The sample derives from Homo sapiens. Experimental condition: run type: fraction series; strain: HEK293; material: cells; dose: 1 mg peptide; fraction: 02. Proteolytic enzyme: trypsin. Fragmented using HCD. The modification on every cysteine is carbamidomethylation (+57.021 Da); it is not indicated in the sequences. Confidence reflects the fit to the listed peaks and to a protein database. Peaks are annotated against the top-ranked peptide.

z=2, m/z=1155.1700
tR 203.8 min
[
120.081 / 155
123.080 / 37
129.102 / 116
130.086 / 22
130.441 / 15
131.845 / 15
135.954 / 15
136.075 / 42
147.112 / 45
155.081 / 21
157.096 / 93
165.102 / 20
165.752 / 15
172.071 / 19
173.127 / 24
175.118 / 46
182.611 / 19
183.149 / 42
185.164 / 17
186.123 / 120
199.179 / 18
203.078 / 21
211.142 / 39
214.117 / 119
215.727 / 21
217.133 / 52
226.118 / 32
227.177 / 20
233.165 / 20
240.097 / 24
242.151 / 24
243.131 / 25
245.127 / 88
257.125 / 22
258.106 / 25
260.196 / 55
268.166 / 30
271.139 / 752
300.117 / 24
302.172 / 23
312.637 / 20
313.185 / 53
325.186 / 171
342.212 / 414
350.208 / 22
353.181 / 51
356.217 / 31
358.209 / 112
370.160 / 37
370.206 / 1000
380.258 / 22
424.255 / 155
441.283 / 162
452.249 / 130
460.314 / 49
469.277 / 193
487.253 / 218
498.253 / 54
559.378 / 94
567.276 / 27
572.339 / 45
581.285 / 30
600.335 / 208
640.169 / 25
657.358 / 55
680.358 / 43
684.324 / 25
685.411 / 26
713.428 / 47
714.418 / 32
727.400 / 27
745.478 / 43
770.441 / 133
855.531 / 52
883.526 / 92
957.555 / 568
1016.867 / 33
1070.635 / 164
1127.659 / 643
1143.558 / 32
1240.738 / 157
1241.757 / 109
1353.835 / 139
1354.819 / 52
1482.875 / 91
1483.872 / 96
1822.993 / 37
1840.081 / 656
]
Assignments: 147.112 -> y1 +K, 260.196 -> y2 +L, 460.314 -> y4 +SI, 559.378 -> y5 +V, 745.478 -> y7 +SV, 957.555 -> y9 +PD, 1070.635 -> y10 +L, 1127.659 -> y11 +G, 1240.738 -> y12 +I, 1353.835 -> y13 +L, 1482.875 -> y14 +E, 1840.081 -> y17 +PFL, 157.096 -> b2 +GV, 271.139 -> b3 +N, 370.206 -> b4 +V, 469.277 -> b5 +V, 130.086 -> y1-NH3, 353.181 -> b4-NH3, 452.249 -> b5-NH3, 129.102 -> a2, 342.212 -> a4, 441.283 -> a5, 183.149 -> LP-CO internal, 186.123 -> VN-CO internal, 199.179 -> LI-CO internal, 211.142 -> LP internal, 214.117 -> VN internal, 217.133 -> PF-CO internal, 227.177 -> LI internal, 243.131 -> LE internal, 245.127 -> PF internal, 268.166 -> GLP internal, 300.117 -> PDS internal, 313.185 -> VNV internal, 356.217 -> LEL internal, 358.209 -> PFL internal, 487.253 -> PFLE internal, 498.253 -> PDSVV internal, 600.335 -> PFLEL internal, 120.081 -> imm. F, 1483.872 -> y14 13C
Best candidate: GVNVVPFLELIGLPDSVVSILK as its M+1 isotope [good, 90%]
Modified residues: none
Elemental formula: C109H182N24O30
Explained intensity: 79%
Observed mass: 2308.325 Da (M+1 peak)